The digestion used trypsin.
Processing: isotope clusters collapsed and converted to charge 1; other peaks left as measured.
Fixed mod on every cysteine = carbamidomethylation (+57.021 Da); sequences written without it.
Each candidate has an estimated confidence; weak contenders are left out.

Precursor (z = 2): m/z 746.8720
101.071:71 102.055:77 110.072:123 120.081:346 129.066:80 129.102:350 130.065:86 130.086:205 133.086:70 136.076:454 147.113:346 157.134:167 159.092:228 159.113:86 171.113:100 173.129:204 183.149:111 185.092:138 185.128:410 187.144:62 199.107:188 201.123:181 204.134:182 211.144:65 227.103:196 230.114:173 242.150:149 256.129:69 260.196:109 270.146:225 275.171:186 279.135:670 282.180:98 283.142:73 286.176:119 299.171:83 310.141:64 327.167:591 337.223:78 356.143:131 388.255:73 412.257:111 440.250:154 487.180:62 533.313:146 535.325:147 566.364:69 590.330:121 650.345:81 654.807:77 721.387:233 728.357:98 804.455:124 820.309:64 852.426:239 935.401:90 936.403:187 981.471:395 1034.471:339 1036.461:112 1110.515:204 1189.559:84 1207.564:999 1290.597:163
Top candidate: LATPEEMADFLAGK [0.99]
Mods: none
Precursor mass error: +1.0 ppm
Matched intensity: 48%
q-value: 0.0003
Order not shown by the fragments: L1-A2
Fragment matches:
101.071 71 n/a
102.055 77 immonium E
110.072 123 n/a
120.081 346 immonium F
129.066 80 n/a
129.102 350 y1-H2O
130.065 86 n/a
130.086 205 y1-NH3
133.086 70 n/a
136.076 454 n/a
147.113 346 y1
157.134 167 a2
159.092 228 n/a
159.113 86 n/a
171.113 100 n/a
173.129 204 n/a
183.149 111 n/a
185.092 138 n/a
185.128 410 b2
187.144 62 n/a
199.107 188 n/a
201.123 181 n/a
204.134 182 y2
211.144 65 n/a
227.103 196 n/a
230.114 173 n/a
242.150 149 int. LAG
256.129 69 n/a
260.196 109 n/a
270.146 225 int. ATP
275.171 186 y3
279.135 670 n/a
282.180 98 n/a
283.142 73 n/a
286.176 119 b3
299.171 83 n/a
310.141 64 n/a
327.167 591 n/a
337.223 78 n/a
356.143 131 int. PEE
388.255 73 y4
412.257 111 n/a
440.250 154 n/a
487.180 62 n/a
533.313 146 n/a
535.325 147 y5
566.364 69 n/a
590.330 121 n/a
650.345 81 y6
654.807 77 y12 2+
721.387 233 y7
728.357 98 n/a
804.455 124 n/a
820.309 64 n/a
852.426 239 y8
935.401 90 n/a
936.403 187 n/a
981.471 395 y9
1034.471 339 n/a
1036.461 112 n/a
1110.515 204 y10
1189.559 84 y11-H2O
1207.564 999 y11
1290.597 163 y12-H2O